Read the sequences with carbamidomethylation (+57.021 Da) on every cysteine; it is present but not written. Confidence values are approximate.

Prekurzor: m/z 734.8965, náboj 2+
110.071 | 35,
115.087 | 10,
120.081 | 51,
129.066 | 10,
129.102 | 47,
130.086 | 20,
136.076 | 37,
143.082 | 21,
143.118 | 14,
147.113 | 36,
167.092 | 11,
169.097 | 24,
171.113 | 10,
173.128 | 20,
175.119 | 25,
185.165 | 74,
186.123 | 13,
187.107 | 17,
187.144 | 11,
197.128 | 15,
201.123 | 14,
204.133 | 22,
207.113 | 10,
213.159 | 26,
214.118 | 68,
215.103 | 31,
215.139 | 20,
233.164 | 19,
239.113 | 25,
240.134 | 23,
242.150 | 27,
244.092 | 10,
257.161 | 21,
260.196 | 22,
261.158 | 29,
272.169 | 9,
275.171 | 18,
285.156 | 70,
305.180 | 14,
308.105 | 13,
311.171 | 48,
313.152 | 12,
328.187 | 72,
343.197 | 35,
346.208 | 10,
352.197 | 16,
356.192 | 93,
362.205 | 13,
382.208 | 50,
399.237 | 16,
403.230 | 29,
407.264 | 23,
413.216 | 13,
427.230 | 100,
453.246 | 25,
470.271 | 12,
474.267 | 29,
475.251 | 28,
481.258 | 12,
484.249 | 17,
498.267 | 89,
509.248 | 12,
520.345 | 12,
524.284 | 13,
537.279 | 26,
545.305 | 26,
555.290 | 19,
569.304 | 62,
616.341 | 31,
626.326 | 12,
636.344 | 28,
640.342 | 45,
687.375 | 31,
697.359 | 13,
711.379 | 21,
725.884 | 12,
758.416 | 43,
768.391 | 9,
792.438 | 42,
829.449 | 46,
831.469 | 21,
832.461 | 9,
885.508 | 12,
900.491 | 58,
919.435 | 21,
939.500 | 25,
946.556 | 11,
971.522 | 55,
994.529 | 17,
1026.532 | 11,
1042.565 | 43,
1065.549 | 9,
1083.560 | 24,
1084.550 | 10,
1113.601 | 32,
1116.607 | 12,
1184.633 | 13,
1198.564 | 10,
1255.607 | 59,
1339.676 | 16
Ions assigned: y1 +K 147.113, y2 +G 204.133, y3 +A 275.171, y4 +A 346.208, y5 +G 403.230, y6 +A 474.267, y7 +A 545.305, y8 +A 616.341, y9 +A 687.375, y10 +A 758.416, y11 +A 829.449, y12 +A 900.491, y13 +A 971.522, y14 +A 1042.565, y15 +A 1113.601, y16 +A 1184.633, b2 +AA 143.082, b3 +A 214.118, b4 +A 285.156, b5 +A 356.192, b6 +A 427.230, b7 +A 498.267, b8 +A 569.304, b9 +A 640.342, b10 +A 711.379, y1-18 129.102, y1-17 130.086, y2-17 187.107, y3-18 257.161, a2 115.087, a3 186.123, a6 399.237, a7 470.271, precursor-18^2+ 725.884, internal AG 129.066
Sequence: AAAAAAAAAAAAAAAGAAGK
Certainty: 0.99
Modified residues: none | Error: -0.6 ppm | Matched intensity: 47% | Bond coverage: 18 of 19 | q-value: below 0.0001 | Protein match: Solute carrier family 12 member 2 (Slc12a2, P55012) | Position in protein: 90-109 | Organism: Mus musculus | Precursor neutral mass: 1467.778 Da | Residues whose order the peaks leave open: none

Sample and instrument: Material from Mus musculus was analysed. The protease used was trypsin. Acquisition details: instrument Q Exactive Plus, fragmentation HCD.